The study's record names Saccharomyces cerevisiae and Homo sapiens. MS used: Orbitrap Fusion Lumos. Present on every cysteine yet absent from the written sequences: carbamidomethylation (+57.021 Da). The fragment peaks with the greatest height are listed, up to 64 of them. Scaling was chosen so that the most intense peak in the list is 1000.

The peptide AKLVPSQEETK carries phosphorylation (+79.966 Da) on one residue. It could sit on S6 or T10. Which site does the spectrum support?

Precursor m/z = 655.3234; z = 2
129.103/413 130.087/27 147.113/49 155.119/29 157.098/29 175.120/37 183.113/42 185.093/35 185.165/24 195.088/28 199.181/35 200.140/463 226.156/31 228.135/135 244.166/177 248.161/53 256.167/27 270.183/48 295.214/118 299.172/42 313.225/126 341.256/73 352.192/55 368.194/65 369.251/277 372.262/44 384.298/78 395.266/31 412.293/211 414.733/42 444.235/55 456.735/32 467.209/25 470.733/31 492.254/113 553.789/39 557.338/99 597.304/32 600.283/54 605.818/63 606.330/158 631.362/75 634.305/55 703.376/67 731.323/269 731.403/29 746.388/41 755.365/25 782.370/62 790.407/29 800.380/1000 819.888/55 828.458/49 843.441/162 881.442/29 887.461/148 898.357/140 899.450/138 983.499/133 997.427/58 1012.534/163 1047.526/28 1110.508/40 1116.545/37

Checked against y2 at 248.161 and y5 at 634.305: S6 fits, no fit for T10. S6 is the site: AKLVPS[Phospho]QEETK.

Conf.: confident
Interpreted peaks:
| m/z | ion |
|---|---|
| 800.380 | y7-H3PO4 |
| 200.140 | b2 |
| 129.103 | y1-H2O |
| 412.293 | b4 |
| 1012.534 | y9-H3PO4 |
| 898.357 | y7 |
| 899.450 | y8-H3PO4 |
| 313.225 | b3 |
| 295.214 | b3-H2O |
| 384.298 | a4 |
| 341.256 | int(KLV) |
| 997.427 | y8 |
| 634.305 | y5 |
| 248.161 | y2 |
| 147.113 | y1 |
| 183.113 | b2-NH3 |
| 1110.508 | y9 |
| 395.266 | b4-NH3 |
| 130.087 | y1-NH3 |